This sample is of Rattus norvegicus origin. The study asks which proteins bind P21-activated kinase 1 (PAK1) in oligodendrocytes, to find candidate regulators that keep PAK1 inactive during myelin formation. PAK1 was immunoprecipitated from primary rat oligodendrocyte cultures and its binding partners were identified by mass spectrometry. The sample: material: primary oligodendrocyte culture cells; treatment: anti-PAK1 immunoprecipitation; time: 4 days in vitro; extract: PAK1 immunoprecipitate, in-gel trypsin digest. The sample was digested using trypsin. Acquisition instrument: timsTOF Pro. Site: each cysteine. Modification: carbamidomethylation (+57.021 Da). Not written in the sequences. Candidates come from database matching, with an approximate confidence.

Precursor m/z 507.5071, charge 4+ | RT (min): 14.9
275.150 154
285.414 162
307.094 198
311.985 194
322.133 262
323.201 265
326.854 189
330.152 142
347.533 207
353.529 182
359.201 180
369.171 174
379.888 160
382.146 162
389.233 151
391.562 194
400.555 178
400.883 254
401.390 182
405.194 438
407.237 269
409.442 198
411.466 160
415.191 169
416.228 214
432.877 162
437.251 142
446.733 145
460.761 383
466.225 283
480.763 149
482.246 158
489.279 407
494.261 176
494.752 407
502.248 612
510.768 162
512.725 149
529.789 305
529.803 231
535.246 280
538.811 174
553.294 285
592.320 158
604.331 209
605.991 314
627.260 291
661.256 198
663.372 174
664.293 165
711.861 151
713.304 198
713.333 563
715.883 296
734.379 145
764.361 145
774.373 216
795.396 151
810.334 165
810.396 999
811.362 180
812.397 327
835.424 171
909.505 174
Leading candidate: DPGTLNHGSKPLPPNPEEK
Match confidence: 90%
Also possible: -
Chemical formula: C88H139N25O30
Precursor mass error: -6.2 ppm
Intensity explained: 23%
Backbone bonds with an ion: 5 of 18
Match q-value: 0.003
Order not fixed by the main ion series: D1-K10, P11-L12, P14-N15, E17-K19
Marked peaks: 405.194 is y3, 502.248 is y4, 713.333 is y6, 810.396 is y7, 510.768 is y9^2, 466.225 is b5-H2O, 535.246 is int(PPNPE), 664.293 is int(PPNPEE)